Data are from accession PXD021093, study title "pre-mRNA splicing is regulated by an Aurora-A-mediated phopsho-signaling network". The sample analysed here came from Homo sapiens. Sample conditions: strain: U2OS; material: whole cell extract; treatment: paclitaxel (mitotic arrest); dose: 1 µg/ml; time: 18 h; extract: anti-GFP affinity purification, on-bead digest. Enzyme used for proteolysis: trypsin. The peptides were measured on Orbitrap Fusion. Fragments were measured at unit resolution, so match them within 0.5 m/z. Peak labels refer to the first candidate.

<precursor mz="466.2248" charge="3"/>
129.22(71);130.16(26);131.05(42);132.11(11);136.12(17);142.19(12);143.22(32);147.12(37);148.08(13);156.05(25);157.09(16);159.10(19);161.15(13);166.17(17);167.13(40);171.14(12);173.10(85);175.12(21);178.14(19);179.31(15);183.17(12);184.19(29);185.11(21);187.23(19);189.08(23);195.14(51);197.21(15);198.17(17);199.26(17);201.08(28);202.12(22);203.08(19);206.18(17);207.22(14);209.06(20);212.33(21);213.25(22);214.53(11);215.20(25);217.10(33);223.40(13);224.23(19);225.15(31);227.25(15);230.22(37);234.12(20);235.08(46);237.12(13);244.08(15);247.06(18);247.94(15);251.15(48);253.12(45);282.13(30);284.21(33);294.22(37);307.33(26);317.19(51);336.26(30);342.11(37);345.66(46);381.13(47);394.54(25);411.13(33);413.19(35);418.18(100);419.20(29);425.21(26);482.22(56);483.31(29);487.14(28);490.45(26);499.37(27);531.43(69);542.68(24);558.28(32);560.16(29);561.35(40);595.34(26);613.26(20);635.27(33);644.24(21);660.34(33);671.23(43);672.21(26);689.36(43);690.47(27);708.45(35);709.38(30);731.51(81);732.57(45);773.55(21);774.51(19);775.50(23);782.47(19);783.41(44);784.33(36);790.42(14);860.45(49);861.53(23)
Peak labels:
147.12 y_1 +K
294.22 y_2 +M(ox)
381.13 y_3 +S
482.22 y_4 +T
595.34 y_5 +I
708.45 y_6 +I
531.43 y_9++ +HSE
689.36 b_6
251.15 a_2
336.26 b_3 or b_6-H2O++
560.16 b_5 or y_10++
Proposed sequence: MFGHSEIITSM(ox)K, probability 0.99
PTMs: oxidation on M11; Elemental formula: C60H97N15O19S2; Calculated monoisotopic mass: 1395.6527 Da; Backbone bonds with an ion: 7 of 11; Neutral mass: 1395.653 Da